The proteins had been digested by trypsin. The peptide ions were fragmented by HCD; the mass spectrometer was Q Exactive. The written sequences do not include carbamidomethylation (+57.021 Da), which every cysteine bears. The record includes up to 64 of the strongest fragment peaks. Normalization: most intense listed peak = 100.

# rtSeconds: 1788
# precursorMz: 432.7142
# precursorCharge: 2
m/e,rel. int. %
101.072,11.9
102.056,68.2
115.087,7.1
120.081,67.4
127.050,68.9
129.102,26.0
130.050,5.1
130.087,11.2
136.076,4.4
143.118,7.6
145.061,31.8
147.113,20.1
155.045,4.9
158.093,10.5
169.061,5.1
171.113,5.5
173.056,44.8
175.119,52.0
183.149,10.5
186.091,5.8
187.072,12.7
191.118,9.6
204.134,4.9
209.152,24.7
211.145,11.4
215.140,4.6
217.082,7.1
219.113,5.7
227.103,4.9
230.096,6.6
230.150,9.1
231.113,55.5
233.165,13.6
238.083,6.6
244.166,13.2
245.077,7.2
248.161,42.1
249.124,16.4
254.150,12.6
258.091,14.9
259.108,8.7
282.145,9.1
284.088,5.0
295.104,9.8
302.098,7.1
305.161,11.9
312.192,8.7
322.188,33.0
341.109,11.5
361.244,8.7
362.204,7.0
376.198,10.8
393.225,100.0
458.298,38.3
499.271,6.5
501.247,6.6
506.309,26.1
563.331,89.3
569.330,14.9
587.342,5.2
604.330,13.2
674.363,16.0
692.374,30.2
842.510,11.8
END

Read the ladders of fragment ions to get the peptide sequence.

Since the precursor at m/z 432.7142 has charge 2+, its neutral mass is 863.414 Da.

y ladder, read from the C-terminal end, beginning with water plus a proton (19.018):
y1 175.119: +156.101 = R
y2 322.188: +147.069 = F
y3 393.225: +71.037 = A
y4 506.309: +113.084 = L/I
y5 563.331: +57.022 = G
y6 692.374: +129.043 = E
Intact peptide (MH+) less the final y ion: 172.05 = a gap that fits D + G (order open)

For the b series, read from the N-terminus and start from a proton (1.007):
b2 173.056: +172.049 = a gap that fits D + G (order open)
b3 302.098: +129.042 = E

These steps get as far as <172.049>EGLAFR, leaving the gaps open. Mass does not tell L from I, so L stands for either.

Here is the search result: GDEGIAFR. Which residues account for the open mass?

172.049 Da is GD, whose residues add up to 172.048.
The peptide's calculated mass is 863.414 Da.

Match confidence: 99%
Fragment assignments: y1+ +R (175.119); y2+ +F (322.188); y3+ +A (393.225); y4+ +I (506.309); y5+ +G (563.331); y6+ +E (692.374); b2+ +GD (173.056); b3+ +E (302.098); y1-NH3+ (158.093); y2-NH3+ (305.161); y3-NH3+ (376.198); y6-H2O+ (674.363); b2-H2O+ (155.045); b3-H2O+ (284.088); b4-H2O+ (341.109); a2+ (145.061); int. GI-CO (143.118); int. EG-H2O (169.061); int. GI (171.113); int. EG (187.072); int. AF-CO (191.118); int. DE-CO (217.082); int. AF (219.113); int. DE (245.077); imm(E) (102.056); imm(F) (120.081)